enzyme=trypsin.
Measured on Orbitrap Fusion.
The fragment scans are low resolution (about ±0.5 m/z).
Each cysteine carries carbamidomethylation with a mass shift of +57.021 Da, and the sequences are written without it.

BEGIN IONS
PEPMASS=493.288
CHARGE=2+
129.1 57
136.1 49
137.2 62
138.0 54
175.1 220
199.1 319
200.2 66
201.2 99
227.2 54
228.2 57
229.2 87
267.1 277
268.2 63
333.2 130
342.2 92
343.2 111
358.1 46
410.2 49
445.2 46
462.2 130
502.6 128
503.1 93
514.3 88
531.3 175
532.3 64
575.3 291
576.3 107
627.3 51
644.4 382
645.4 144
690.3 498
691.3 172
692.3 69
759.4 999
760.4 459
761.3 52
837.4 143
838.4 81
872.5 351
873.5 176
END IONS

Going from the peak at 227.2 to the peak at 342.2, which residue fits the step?
The peaks are 115.0 apart, matching aspartate (D) with residue mass 115.0.

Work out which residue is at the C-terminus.
Arginine, R.

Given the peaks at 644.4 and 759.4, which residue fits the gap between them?
They sit 115.0 apart, and that matches aspartate (D) (residue mass 115.0).

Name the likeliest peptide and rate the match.
ILDINLER 99%

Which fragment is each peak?
y1 175.1; a2 199.1; b2 227.2; b3 342.2; y4-NH3 514.3; y4 531.3; y4 iso1 532.3; y5-NH3 627.3; y5 644.4; y5 iso1 645.4; y6 759.4; y6 iso1 760.4; y7 872.5; y7 iso1 873.5

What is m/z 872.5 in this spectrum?
Peak m/z 872.5 -> y7: the last 7 residues (LDINLER), charge 1+.